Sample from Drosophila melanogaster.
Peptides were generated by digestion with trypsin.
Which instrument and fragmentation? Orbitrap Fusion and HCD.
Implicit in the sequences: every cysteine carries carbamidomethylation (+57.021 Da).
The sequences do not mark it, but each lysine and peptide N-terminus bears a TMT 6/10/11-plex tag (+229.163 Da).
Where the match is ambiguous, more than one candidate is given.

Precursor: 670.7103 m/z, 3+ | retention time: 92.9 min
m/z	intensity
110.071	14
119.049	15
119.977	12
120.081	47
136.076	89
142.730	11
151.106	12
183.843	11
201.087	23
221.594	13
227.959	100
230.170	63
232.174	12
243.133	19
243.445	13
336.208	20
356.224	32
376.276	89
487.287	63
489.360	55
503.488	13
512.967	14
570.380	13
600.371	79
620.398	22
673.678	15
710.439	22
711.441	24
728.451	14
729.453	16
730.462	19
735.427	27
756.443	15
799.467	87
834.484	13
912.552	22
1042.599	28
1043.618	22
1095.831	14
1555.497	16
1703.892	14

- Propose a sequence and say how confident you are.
  WAIAQIEYADMLK
Confidence: very high, 99%

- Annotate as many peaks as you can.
  376.276 -> y1, 489.360 -> y2, 620.398 -> y3, 735.427 -> y4, 487.287 -> b2, 600.371 -> b3, 799.467 -> b5, 912.552 -> b6, 243.133 -> internal IE, 136.076 -> immonium Y, 230.170 -> cleaved tag